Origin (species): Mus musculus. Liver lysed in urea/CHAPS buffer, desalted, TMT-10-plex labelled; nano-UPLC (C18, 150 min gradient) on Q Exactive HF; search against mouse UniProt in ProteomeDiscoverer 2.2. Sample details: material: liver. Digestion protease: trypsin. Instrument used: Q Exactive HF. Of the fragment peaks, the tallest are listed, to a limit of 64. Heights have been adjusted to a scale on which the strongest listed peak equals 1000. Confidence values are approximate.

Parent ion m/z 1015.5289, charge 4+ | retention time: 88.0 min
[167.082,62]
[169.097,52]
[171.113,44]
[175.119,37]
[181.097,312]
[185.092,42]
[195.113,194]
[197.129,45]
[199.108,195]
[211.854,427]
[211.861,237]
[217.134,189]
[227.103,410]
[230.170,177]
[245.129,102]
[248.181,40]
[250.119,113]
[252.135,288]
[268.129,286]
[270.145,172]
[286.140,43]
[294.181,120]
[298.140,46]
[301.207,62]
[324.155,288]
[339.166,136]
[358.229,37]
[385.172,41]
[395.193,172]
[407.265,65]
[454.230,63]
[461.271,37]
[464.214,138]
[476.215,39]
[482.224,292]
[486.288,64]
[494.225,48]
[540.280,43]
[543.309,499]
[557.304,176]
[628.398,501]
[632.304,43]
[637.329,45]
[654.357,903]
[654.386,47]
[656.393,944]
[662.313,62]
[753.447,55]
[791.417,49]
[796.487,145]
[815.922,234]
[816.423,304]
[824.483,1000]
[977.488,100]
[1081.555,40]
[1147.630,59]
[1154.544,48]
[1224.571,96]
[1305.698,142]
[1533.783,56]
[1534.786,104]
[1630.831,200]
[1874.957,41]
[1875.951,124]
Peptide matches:
* [TMT6plex]-AGQGIPAPPEASPTAVPEPSTPFPPVLASGMSHPPPTSR 0.90
Modifications: a TMT 6/10/11-plex tag on the N-terminus | Calculated mass: 4058.0774 Da | Precursor error: +2.2 ppm | Backbone bonds with an ion: 17 of 38 | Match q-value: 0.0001
Peak identities: 175.119 -> y1 | 557.304 -> y5 | 654.357 -> y6 | 791.417 -> y7 | 1224.571 -> y12 | 1533.783 -> y15 | 1630.831 -> y16 | 815.922 -> y16(2+) | 1874.957 -> y18 | 301.207 -> b1 | 358.229 -> b2 | 486.288 -> b3 | 543.309 -> b4 | 656.393 -> b5 | 753.447 -> b6 | 824.483 -> b7 | 1147.630 -> b10 | 1305.698 -> b12 | 540.280 -> y5-NH3 | 637.329 -> y6-NH3 | 628.398 -> a5 | 796.487 -> a7 | 167.082 -> int(SP-H2O) | 169.097 -> int(PA) | 171.113 -> int(GI) | 181.097 -> int(PT-H2O) | 185.092 -> int(SP) | 195.113 -> int(PP) | 197.129 -> int(VP) | 199.108 -> int(PT) | 217.134 -> int(PF-CO) | 227.103 -> int(PE) | 245.129 -> int(PF) | 252.135 -> int(PTA-H2O) | 268.129 -> int(SPT-H2O) | 270.145 -> int(PTA) | 286.140 -> int(SPT) | 294.181 -> int(PPV) | 298.140 -> int(PEA) | 324.155 -> int(PPE) | 385.172 -> int(PEAS) | 395.193 -> int(APPE) | 407.265 -> int(PPVL) | 482.224 -> int(PPEAS) | 230.170 -> cleaved tag | 816.423 -> y16(2+) iso1 | 1534.786 -> y15 iso1